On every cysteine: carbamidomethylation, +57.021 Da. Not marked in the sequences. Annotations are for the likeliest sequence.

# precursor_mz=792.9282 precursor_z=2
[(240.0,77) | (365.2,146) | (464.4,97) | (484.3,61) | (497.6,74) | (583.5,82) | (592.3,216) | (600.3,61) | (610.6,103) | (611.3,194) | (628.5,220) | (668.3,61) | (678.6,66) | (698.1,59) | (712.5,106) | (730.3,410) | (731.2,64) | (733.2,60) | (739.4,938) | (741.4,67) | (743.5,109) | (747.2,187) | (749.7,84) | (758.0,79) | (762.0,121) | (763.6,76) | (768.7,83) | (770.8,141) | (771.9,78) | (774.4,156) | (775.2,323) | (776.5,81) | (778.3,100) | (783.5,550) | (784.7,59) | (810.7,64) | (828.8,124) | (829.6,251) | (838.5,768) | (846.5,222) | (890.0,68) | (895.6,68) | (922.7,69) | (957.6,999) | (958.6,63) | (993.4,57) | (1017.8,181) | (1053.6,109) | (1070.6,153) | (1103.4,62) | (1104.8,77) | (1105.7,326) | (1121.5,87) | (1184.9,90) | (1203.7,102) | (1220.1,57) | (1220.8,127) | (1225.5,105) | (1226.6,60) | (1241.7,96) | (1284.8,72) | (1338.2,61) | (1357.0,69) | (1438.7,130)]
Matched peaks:
y8	957.6
y9 +I	1070.6
y10 +N	1184.9
y11 +G	1241.7
y13++ +ED	743.5
b6	628.5
b7 +L	741.4
y9-NH3	1053.6
b6-NH3	611.3
b12-NH3	1284.8
a6	600.3
parent-H2O++	783.5
y8 iso1	958.6
Best candidate: VEDGNILVFQVSMK(+6.02) (very strong, 99%)
Error: +5.9 ppm
Species: Saccharomyces cerevisiae
Measured neutral mass: 1583.842 Da

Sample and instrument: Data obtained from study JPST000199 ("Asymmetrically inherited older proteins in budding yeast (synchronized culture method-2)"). Organism(s): Saccharomyces cerevisiae. Experimental condition: run type: fraction series; material: mother cells; time: one synchronized cell cycle from virgin G1 cells; fraction: 2. The protease used was trypsin. Recorded on LTQ Orbitrap. The fragment scans are low resolution (about ±0.5 m/z).